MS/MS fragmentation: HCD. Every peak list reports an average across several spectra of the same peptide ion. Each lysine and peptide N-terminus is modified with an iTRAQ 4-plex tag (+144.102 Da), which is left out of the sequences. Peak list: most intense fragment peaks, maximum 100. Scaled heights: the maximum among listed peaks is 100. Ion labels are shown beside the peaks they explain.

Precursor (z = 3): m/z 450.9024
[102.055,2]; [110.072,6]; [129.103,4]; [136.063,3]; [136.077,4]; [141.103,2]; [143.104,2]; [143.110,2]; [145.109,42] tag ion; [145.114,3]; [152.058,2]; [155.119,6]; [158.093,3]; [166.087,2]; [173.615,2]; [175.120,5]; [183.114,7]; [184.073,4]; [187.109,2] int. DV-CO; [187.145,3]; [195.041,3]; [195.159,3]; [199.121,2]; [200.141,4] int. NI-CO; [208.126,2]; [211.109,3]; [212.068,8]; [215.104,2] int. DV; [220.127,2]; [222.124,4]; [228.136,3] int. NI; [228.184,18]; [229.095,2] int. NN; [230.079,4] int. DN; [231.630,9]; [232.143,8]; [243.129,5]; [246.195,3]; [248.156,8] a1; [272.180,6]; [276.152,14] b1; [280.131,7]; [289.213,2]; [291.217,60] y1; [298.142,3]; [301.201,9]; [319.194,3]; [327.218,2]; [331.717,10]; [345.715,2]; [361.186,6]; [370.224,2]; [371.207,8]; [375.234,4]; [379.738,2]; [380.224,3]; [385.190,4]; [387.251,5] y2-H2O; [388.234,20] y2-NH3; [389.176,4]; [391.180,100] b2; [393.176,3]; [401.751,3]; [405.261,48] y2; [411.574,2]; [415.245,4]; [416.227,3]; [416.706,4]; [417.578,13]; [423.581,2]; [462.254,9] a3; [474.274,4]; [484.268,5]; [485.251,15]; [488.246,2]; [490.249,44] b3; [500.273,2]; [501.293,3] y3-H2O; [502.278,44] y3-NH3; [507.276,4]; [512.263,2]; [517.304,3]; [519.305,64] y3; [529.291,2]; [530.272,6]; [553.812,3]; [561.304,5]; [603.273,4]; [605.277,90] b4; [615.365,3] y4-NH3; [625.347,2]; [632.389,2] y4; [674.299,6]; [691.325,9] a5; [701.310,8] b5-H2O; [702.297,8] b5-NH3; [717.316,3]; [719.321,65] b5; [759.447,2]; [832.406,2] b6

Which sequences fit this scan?
MDVDNINNK, almost certain

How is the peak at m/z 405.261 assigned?
m/z 405.261 corresponds to y2, i.e. the last 2 residues (NK), charge 1+.

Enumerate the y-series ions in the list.
y1, y2, y3 and y4.